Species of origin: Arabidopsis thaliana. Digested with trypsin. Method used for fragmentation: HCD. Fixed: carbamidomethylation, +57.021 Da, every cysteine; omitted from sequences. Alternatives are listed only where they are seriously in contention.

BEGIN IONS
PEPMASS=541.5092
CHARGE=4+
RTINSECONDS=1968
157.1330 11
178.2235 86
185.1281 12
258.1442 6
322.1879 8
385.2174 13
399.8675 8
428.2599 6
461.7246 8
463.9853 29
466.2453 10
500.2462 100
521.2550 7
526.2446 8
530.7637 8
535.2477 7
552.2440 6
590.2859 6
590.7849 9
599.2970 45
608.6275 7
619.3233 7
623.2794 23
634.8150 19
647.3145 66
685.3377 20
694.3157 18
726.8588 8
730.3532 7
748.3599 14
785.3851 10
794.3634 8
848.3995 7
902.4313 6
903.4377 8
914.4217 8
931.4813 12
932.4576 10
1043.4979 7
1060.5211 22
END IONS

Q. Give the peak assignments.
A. 931.4813 y7; 466.2453 y7(2+); 1060.5211 y8 +E; 530.7637 y8(2+); 599.2970 y9(2+) +H; 399.8675 y9(3+); 634.8150 y10(2+) +A; 685.3377 y11(2+) +T; 385.2174 b3 +RID; 500.2462 b4 +D; 647.3145 b5 +F; 552.2440 b9(2+); 258.1442 y2-H2O; 1043.4979 y8-NH3; 590.2859 y9-H2O(2+); 590.7849 y9-NH3(2+); 730.3532 b6-CH4SO; 902.4313 b8-CH4SO; 619.3233 a5

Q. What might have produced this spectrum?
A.
* RIDDFM(ox)TAHEERLEQEK (near certain)

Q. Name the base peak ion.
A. m/z: 500.2462 | Ion: b4 | Description: the first 4 residues (RIDD), charge 1+